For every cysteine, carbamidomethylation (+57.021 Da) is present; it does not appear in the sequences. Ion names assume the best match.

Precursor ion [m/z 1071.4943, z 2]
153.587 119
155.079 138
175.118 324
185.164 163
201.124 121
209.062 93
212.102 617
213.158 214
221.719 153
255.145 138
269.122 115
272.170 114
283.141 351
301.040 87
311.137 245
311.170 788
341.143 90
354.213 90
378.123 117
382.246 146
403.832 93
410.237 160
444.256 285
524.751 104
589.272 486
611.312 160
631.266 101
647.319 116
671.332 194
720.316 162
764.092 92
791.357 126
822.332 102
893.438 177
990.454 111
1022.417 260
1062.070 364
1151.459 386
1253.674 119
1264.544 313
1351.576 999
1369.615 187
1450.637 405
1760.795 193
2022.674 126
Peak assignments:
- int. PG, 155.079
- y1, 175.118
- int. SI, 201.124
- int. PN, 212.102
- a2, 283.141
- b2, 311.137
- int. PNV, 311.170
- int. PNVV, 410.237
- y5, 589.272
- y6, 720.316
- y7, 791.357
- y9, 1022.417
- y10, 1151.459
- y11, 1264.544
- y12, 1351.576
- y13, 1450.637
- y16, 1760.795
Candidate sequences:
1. FYAPNVVSIEACAMPGMER - 0.99
Modified residues: only the fixed ones
Elemental formula: C93H144N24O28S3
Bonds covered: 11 of 18
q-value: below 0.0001
Species: Nitrospira moscoviensis
Neutral mass: 2140.974 Da

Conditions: The sample was taken from Nitrospira moscoviensis. Experimental condition: run type: fraction series; strain: M-1; genome: NZ_CP011801.1; material: cells; medium: NOB mineral salts medium with nitrite; setting: membrane bioreactor, steady state; extract: soluble protein fraction, high pH reversed-phase fractionated; fraction: high pH fraction 6. enzyme=trypsin. MS used: Q Exactive.